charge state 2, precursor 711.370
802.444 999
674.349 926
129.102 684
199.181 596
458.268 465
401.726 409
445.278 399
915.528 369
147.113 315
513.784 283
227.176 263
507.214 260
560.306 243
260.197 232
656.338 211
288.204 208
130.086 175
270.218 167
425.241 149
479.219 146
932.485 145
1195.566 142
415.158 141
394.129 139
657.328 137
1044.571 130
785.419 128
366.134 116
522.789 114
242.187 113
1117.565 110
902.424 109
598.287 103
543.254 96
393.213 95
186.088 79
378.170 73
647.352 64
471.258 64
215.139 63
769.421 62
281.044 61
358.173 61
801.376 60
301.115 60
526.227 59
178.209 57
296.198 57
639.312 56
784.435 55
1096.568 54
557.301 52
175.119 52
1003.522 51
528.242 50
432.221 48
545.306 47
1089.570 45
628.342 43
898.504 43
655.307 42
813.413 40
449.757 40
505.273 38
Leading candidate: unassigned
Precursor neutral mass: 1420.725 Da

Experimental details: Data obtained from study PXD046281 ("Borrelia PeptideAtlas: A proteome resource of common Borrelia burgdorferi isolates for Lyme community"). Sampled organism(s): Borreliella burgdorferi. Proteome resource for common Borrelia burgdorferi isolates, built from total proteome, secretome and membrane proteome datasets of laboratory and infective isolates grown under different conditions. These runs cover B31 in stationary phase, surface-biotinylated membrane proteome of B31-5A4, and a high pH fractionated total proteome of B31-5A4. Sample conditions: run type: fraction series; strain: B31-5A4; extract: total proteome, high pH reversed-phase fractionation; fraction: fraction 11.